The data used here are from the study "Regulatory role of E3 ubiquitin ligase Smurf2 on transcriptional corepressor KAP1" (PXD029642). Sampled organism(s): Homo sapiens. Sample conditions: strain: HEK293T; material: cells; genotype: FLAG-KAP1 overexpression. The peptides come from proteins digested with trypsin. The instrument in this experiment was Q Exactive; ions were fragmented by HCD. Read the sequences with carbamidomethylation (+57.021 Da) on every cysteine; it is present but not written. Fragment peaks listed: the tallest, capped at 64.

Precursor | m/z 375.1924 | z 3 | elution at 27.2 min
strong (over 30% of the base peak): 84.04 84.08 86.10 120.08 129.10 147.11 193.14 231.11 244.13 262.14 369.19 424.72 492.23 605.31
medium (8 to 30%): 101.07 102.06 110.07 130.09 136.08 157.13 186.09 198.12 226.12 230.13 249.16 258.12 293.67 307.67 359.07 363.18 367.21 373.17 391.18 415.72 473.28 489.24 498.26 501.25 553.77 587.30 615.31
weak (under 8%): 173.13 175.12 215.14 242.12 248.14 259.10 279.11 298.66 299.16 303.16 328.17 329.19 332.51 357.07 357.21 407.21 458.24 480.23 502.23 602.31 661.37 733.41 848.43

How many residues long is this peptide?
The peptide is 9 residues long.

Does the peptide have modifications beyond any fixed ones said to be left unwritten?
Yes, it bears deamidation on N3.

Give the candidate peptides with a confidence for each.
QFN(+0.98)KLTEDK (prob. 0.99)

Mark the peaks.
y1 at 147.11, y2 at 262.14, y3 at 391.18, y4 at 492.23, y5 at 605.31, y5²⁺ at 303.16, y6 at 733.41, y6²⁺ at 367.21, y7 at 848.43, y7²⁺ at 424.72, y8²⁺ at 498.26, y8³⁺ at 332.51, b8²⁺ at 489.24, y1-H2O at 129.10, y1-NH3 at 130.09, y2-H2O at 244.13, y3-H2O at 373.17, y5-H2O at 587.30, y7-H2O²⁺ at 415.72, b2-H2O at 258.12, b2-NH3 at 259.10, b4-H2O at 501.25, b4-NH3 at 502.23, b5-NH3 at 615.31, b5-H2O²⁺ at 307.67, b8-H2O²⁺ at 480.23, a1 at 101.07, a2 at 248.14, precursor-H2O³⁺ at 369.19, int. LT at 215.14, int. N(+0.98)KL at 357.21, imm. E-H2O at 84.04, imm. K-NH3 at 84.08, imm. L/I at 86.10, imm. E at 102.06, imm. F at 120.08